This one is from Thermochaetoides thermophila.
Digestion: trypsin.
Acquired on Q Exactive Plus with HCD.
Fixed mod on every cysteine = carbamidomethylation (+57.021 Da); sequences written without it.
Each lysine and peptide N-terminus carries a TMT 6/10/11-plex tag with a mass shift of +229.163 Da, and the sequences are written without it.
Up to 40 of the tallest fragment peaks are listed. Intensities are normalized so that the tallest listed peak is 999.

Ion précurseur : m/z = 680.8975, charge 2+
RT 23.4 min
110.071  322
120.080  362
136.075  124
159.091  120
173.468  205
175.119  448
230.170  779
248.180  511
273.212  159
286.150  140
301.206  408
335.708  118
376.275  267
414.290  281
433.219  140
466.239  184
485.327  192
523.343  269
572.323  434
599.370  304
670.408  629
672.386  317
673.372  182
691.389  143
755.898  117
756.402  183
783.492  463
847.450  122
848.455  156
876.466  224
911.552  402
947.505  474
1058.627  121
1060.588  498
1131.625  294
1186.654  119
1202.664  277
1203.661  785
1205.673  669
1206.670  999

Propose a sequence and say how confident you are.
1. ALANALQFQR | confident

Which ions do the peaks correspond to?
mz,ion
175.119,y1
691.389,y5
876.466,y7
947.505,y8
1060.588,y9
301.206,b1
414.290,b2
485.327,b3
599.370,b4
670.408,b5
783.492,b6
911.552,b7
1058.627,b8
286.150,y2-NH3
433.219,y3-NH3
273.212,a1
672.386,precursor-NH3++
120.080,immonium F
230.170,cleaved tag

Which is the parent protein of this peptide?
Leucine rich repeat domain-containing protein (CTHT_0069340, G0SHA7, Chaetomium thermophilum), residues 23 to 32.

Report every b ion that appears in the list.
b1, b2, b3, b4, b5, b6, b7 and b8.